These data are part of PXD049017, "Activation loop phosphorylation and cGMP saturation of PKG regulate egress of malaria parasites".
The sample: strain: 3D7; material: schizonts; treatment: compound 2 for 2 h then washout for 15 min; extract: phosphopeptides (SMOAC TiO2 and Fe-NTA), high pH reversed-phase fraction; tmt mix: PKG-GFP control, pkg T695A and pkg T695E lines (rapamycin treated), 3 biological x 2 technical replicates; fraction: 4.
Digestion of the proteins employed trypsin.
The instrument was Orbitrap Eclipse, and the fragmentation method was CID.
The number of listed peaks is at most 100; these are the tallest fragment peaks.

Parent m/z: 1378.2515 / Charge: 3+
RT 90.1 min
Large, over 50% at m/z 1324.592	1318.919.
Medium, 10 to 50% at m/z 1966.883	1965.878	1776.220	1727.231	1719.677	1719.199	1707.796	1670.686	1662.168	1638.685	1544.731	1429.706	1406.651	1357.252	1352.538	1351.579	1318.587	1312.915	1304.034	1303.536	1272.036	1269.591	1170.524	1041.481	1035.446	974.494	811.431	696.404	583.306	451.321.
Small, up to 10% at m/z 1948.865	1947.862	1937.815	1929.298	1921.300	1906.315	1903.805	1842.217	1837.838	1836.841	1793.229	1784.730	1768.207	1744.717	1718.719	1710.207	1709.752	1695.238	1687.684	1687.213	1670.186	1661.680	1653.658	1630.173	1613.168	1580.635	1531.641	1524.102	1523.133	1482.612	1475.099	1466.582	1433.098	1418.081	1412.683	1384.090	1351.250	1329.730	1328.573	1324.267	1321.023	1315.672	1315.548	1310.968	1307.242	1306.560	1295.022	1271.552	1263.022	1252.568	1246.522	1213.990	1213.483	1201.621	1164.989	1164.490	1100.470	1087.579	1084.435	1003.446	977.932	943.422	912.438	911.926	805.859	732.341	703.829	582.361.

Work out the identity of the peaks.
[(451.32, "y1"), (582.36, "y2"), (696.40, "y3"), (811.43, "y4"), (974.49, "y5"), (1087.58, "y6"), (1201.62, "y7"), (1315.67, "y8"), (1429.71, "y9"), (1544.73, "y10"), (1707.80, "y11"), (1836.84, "y12"), (1965.88, "y13"), (583.31, "b2"), (912.44, "b5"), (1041.48, "b6"), (1170.52, "b7"), (1269.59, "b8"), (1406.65, "b9"), (703.83, "b9++"), (732.34, "b10++"), (805.86, "b11++"), (943.42, "b13++"), (1084.44, "b15++"), (1213.48, "b17++"), (1412.68, "y9-NH3"), (1947.86, "y13-H2O"), (1948.87, "y13-NH3"), (1252.57, "b8-NH3"), (977.93, "b14-H3PO4++"), (1035.45, "b15-H3PO4++"), (1164.49, "b17-H3PO4++"), (1303.54, "b19-H3PO4++"), (1670.19, "b25-H3PO4++"), (1164.99, "b17-H3PO4++ M+1"), (1213.99, "b17++ M+1"), (1304.03, "b19-H3PO4++ M+1"), (1837.84, "y12 M+1"), (1966.88, "y13 M+1")]

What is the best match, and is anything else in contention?
(tmtpro)-YDNTNEEVHGM(ox)FQS(ph)DEEYDNNNLYDNMK(tmtpro) 99%

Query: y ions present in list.
y1, y2, y3, y4, y5, y6, y7, y8, y9, y10, y11, y12 and y13.

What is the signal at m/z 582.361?
m/z 582.361 corresponds to y2, i.e. the last 2 residues (MK), charge 1+.